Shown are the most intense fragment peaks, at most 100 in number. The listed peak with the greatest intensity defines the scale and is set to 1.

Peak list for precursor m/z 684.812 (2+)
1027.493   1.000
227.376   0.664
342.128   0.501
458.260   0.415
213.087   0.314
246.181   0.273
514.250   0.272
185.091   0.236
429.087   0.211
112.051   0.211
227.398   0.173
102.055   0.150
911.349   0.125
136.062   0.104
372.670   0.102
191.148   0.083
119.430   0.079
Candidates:
* DPEPEDEVPDVK, probability 90%
Formula: C58H89N13O25
Bond coverage: 4 of 11
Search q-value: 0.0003
Measured neutral mass: 1367.609 Da
Peak labels:
mz,ion
102.055,imm E
185.091,a2+
213.087,b2+
246.181,y2+
342.128,b3+
458.260,y4+
514.250,y9++
1027.493,y9+

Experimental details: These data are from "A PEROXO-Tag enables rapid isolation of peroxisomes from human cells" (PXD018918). Taxon: Homo sapiens. Sample conditions: strain: HEK293T; material: whole-cell lysate; extract: none (whole-cell digest); pool: Control-PEROXO and HA-PEROXO cells combined, high pH fractionated. Protein cleavage by trypsin. Analysis was carried out on Q Exactive HF-X.